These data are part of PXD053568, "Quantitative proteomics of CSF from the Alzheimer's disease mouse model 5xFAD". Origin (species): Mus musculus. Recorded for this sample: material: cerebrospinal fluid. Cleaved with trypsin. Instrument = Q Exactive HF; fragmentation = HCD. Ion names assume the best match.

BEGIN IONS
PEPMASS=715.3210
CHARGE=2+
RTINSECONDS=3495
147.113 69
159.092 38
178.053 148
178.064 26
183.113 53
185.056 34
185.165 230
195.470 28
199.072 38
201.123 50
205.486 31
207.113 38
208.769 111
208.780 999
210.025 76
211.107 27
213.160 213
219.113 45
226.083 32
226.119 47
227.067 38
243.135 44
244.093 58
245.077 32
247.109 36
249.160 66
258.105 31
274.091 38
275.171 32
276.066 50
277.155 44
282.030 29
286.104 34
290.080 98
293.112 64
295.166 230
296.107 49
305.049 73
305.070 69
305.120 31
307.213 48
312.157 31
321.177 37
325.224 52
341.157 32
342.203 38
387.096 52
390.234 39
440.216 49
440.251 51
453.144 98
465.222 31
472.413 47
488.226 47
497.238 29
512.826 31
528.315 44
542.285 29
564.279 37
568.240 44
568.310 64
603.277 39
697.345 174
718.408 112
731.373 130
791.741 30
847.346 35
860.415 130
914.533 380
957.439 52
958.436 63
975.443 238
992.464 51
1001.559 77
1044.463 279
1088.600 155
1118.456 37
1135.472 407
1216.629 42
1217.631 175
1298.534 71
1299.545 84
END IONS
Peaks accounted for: b9 at 1135.47; b8 at 975.44; y2 at 295.17; b6 at 731.37; b7 at 860.42; b10 M+1 at 1299.55; b10 at 1298.53; b5 at 568.31; b8-H2O M+1 at 958.44; b8-H2O at 957.44; b3 at 325.22; b4 at 440.25; internal-PVDQ at 440.22; b3-H2O at 307.21; b8^2+ at 488.23; y2-H2O at 277.16; b9^2+ at 568.24; internal-PVDQY at 603.28; b9-NH3 at 1118.46; internal-PVD at 312.16
Putative peptide: KPVDQYEDC[+57.0215]YL (0.99)
Modified residues: carbamidomethylation on C9
Chemical formula: C63H92N14O22S
Calculated mass: 1428.6231 Da
Explained intensity: 27%
Species: Mus musculus
Order not shown by the fragments: K1-V3